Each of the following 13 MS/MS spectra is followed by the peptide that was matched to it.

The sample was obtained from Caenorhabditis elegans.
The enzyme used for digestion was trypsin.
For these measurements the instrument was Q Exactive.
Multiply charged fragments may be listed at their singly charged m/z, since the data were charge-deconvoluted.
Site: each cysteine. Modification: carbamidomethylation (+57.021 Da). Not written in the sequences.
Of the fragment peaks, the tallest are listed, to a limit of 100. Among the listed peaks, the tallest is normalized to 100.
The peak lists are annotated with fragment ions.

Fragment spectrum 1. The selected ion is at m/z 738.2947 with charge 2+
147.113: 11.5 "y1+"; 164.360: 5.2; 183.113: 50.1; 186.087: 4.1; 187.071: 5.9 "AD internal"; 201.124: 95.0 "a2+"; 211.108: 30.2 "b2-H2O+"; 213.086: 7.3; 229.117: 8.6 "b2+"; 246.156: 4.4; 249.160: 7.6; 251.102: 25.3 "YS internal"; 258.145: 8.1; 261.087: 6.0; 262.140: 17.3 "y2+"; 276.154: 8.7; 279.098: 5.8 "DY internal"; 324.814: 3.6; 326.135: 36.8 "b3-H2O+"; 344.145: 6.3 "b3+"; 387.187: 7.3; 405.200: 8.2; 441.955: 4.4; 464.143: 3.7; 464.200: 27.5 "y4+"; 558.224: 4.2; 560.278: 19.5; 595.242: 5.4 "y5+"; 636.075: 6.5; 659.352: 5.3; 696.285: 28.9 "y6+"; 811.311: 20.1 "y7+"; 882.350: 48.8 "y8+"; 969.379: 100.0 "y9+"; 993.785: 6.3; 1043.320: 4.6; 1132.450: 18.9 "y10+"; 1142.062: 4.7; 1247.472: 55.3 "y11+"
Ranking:
  EVDYSADTMSDDK [99%]
Theoretical neutral mass: 1474.5770 Da; Explained intensity: 75%; Protein: Prion-like-(Q/N-rich)-domain-bearing protein (pqn-15, P91094); Position in protein: 1785-1797

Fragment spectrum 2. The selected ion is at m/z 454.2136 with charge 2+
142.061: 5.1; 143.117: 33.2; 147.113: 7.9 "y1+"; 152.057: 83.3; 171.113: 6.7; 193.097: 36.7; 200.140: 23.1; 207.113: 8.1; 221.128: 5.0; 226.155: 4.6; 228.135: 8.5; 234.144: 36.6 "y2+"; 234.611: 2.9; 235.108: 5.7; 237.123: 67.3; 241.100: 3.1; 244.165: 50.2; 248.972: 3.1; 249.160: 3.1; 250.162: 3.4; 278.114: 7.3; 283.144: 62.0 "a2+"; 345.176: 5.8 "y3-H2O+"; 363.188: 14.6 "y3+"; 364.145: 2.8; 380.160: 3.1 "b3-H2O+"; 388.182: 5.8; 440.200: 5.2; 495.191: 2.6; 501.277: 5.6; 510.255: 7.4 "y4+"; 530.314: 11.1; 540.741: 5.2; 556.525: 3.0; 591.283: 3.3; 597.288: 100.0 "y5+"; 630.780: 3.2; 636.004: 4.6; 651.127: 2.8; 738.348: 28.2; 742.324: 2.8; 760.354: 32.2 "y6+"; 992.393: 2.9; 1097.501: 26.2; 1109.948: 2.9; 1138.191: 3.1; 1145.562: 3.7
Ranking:
  FYSFESK [99%]
Theoretical neutral mass: 906.4123 Da; Explained intensity: 36%; Protein: RNA polymerase I associated factor, A49-like protein (rpoa-49, Q95X83); Position in protein: 107-113

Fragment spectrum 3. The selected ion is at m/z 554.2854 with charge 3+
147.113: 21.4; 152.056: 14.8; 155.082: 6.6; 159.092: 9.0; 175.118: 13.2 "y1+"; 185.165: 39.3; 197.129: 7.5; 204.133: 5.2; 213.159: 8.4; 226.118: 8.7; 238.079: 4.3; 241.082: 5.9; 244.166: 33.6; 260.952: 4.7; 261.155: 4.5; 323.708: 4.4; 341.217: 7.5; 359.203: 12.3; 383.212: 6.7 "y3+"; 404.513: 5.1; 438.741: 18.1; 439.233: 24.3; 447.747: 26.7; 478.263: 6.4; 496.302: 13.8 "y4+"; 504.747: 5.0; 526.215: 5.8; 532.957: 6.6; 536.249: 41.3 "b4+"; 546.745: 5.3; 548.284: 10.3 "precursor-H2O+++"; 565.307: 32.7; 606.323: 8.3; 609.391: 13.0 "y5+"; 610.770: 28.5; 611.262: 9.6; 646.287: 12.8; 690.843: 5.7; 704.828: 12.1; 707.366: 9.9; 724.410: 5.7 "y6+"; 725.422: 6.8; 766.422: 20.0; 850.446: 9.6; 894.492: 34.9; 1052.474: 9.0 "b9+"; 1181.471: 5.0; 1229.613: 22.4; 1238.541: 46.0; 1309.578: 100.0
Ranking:
  RYTDVSNTDLLHAR [90%]
Theoretical neutral mass: 1659.8329 Da; Explained intensity: 14%; Protein: Domain of unknown function WSN domain-containing protein (CELE_H20J04.1, Q9N5L7); Position in protein: 695-708

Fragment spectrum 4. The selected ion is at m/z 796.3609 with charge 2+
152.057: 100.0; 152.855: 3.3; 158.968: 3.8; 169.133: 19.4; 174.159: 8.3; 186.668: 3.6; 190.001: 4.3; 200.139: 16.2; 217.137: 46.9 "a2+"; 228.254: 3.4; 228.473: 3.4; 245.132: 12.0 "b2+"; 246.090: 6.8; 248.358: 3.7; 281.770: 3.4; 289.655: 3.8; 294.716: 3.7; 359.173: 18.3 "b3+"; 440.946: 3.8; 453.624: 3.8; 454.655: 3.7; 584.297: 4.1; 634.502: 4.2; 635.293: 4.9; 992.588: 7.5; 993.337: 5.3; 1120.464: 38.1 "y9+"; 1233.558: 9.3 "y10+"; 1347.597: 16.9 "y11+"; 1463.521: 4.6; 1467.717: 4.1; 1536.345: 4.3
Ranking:
  IMNINEDEEDEIK [90%]
Theoretical neutral mass: 1590.7083 Da; Explained intensity: 37%; Protein: Serine/threonine-protein kinase mig-15 (mig-15, Q23356); Position in protein: 51-63

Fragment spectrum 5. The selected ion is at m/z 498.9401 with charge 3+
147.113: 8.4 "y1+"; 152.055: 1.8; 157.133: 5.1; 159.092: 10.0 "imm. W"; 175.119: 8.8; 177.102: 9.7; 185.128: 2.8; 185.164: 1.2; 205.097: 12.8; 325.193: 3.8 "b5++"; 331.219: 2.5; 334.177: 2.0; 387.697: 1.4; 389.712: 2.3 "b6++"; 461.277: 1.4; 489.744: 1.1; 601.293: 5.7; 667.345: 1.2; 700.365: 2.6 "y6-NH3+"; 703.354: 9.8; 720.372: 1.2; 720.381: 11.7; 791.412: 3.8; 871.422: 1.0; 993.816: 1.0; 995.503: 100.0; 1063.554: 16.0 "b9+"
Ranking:
  LLRHEEGIDVWK [90%]
Theoretical neutral mass: 1493.7991 Da; Explained intensity: 19%; Protein: HEAT repeat-containing protein 1 homolog (toe-1, Q23495); Position in protein: 324-335

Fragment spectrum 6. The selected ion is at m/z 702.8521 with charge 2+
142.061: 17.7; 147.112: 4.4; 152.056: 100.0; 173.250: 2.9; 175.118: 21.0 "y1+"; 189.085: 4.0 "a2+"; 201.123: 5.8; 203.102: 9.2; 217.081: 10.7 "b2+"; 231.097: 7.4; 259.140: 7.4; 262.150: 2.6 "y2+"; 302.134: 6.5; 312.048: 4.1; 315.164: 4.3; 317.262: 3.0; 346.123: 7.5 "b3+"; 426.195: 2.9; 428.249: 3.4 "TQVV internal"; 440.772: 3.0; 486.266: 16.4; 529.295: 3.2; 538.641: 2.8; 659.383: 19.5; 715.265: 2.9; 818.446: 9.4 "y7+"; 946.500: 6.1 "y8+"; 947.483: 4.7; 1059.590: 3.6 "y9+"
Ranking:
  SEEIQETQVVSR [99%]
Theoretical neutral mass: 1403.6892 Da; Explained intensity: 23%; Protein: Isoform a of Inhibitor of nuclear factor kappa-B kinase epsilon subunit homolog 1 (ikke-1, P32742-2); Position in protein: 740-751

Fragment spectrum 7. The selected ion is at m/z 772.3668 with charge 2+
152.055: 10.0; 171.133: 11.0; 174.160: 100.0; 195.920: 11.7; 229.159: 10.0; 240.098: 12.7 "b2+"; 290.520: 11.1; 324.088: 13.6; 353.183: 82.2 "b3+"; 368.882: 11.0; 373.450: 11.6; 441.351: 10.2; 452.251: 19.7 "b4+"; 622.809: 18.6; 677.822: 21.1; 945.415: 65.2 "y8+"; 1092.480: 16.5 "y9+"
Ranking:
  [-17.0265]-QQLVFPAEENEEK [90%]
Theoretical neutral mass: 1542.7202 Da; Explained intensity: 45%; Protein: ABC transporter domain-containing protein (pmp-5, H2L034); Position in protein: 464-476

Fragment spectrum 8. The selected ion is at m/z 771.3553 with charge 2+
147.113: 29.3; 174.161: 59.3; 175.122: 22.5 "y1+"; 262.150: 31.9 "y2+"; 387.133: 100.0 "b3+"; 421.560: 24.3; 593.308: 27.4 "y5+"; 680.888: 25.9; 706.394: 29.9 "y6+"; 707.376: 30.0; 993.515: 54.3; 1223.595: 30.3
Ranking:
  [-17.0265]-QQM[+15.9949]YSQALSIMSR [90%]
Theoretical neutral mass: 1540.7014 Da; Explained intensity: 46%; Protein: Poly(U)-binding-splicing factor rnp-6 (rnp-6, Q9N3S4); Position in protein: 91-103

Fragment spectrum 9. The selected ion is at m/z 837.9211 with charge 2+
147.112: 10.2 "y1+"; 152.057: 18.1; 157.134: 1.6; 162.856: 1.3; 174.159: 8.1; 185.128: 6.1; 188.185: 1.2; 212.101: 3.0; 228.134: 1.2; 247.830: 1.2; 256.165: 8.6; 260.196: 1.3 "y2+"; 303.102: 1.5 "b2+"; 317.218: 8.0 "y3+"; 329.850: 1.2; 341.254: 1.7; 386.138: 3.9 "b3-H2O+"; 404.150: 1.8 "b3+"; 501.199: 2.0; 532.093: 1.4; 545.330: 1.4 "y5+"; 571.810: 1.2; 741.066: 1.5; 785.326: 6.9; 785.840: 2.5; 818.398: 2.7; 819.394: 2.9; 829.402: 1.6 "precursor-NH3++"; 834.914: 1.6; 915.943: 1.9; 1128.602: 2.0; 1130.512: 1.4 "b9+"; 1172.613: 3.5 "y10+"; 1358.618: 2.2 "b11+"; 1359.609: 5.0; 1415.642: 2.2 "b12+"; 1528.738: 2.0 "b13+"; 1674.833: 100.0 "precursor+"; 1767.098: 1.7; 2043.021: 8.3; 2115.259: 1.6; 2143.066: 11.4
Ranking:
  [+42.0106]-METVIENRDLDGLK [99%]
Theoretical neutral mass: 1673.8294 Da; Explained intensity: 57%; Protein: Death domain-containing protein (thoc-1, Q9N5E3); Position in protein: 1-14

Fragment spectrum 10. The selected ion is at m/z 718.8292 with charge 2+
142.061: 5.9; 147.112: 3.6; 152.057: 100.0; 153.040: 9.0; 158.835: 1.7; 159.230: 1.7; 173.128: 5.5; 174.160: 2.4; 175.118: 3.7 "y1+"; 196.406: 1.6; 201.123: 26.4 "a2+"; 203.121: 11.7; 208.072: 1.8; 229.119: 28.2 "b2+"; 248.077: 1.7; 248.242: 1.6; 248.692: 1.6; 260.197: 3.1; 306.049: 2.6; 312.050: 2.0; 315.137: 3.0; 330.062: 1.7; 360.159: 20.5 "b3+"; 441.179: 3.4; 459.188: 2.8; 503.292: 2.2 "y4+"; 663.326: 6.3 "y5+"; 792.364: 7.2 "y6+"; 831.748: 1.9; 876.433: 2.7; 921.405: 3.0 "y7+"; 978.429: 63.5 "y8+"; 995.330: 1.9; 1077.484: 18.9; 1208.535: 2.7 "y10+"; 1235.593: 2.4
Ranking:
  DLMVGEECSQLR [99%]
Theoretical neutral mass: 1435.6436 Da; Explained intensity: 46%; Protein: Actin-related protein 2 (arx-2, P53489); Position in protein: 54-65

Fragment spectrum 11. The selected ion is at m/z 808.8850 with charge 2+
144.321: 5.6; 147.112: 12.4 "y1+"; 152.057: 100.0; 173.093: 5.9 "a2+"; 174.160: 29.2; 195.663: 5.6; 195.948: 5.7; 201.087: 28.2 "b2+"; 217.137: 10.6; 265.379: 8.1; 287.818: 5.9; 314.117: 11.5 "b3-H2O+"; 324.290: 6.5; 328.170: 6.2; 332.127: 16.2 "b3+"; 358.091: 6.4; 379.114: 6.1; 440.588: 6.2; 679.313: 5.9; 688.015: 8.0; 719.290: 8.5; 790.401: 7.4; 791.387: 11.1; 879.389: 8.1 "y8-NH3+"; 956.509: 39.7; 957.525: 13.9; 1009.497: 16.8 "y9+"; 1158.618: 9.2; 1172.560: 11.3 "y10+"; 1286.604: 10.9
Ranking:
  EAMLYLQSASNDFK [90%]
Theoretical neutral mass: 1615.7552 Da; Explained intensity: 26%; Protein: S phase cyclin A-associated protein in the endoplasmic reticulum N-terminal domain-containing protein (scpr-1, G5EGE8); Position in protein: 59-72

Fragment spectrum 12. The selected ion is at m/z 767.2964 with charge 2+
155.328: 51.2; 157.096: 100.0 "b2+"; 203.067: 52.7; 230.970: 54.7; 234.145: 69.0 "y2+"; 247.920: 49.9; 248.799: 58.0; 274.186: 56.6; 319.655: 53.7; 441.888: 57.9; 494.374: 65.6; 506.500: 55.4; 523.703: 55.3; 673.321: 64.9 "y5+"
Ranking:
  GVDDDDEDYEFSK [90%]
Theoretical neutral mass: 1532.5791 Da; Explained intensity: 28%; Protein: NFX1-type zinc finger-containing protein 1 homolog (znfx-1, E9P860); Position in protein: 972-984

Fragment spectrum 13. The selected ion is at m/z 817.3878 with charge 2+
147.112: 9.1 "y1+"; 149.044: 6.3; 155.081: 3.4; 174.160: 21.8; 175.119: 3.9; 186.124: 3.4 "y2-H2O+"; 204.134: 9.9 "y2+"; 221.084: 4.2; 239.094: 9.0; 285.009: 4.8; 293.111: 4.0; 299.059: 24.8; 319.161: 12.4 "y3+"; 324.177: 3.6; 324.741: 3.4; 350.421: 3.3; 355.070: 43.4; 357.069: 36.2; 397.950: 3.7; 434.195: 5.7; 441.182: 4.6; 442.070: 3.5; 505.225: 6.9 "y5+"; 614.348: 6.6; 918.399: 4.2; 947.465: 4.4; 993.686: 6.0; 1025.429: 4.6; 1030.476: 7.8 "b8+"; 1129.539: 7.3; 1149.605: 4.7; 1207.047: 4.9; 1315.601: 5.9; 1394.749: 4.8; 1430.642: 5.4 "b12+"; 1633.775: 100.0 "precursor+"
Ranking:
  [-17.0265]-QDRLEEYLVADDGK [90%]
Theoretical neutral mass: 1632.7631 Da; Explained intensity: 39%